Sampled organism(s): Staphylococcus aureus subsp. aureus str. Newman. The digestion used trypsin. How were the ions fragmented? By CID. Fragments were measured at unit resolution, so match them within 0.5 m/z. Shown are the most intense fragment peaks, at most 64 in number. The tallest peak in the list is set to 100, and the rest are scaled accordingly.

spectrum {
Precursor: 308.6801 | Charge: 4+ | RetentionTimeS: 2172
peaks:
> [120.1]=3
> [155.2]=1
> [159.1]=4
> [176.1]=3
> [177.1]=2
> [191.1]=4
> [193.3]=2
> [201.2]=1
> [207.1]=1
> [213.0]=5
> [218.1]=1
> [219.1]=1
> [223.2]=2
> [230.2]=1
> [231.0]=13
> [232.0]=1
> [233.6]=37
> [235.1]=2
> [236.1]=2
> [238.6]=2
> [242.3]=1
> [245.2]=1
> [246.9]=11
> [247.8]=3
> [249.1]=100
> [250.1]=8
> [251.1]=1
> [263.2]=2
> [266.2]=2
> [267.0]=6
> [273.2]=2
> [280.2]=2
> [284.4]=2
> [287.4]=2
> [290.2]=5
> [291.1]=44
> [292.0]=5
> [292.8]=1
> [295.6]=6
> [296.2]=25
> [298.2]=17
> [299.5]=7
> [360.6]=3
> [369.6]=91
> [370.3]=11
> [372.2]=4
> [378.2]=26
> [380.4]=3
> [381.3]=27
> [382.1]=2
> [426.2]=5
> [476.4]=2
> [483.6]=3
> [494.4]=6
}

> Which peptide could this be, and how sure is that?
VR(+10)DLFDNAK(+8)K(+8) (98%)

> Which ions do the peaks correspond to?
369.6 -> y6²⁺, 291.1 -> y2, 381.3 -> b3, 296.2 -> y5²⁺, 494.4 -> b4, 120.1 -> imm. F, 266.2 -> b2

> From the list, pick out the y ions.
y2, y5 and y6.

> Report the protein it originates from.
ATP-dependent zinc metalloprotease FtsH (ftsH, A0A0H3KEJ6), residues 246 to 255.

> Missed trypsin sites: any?
Count: 0.

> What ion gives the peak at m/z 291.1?
The ion observed at m/z 291.1 is y2. It represents the last 2 residues (KK), charge 1+.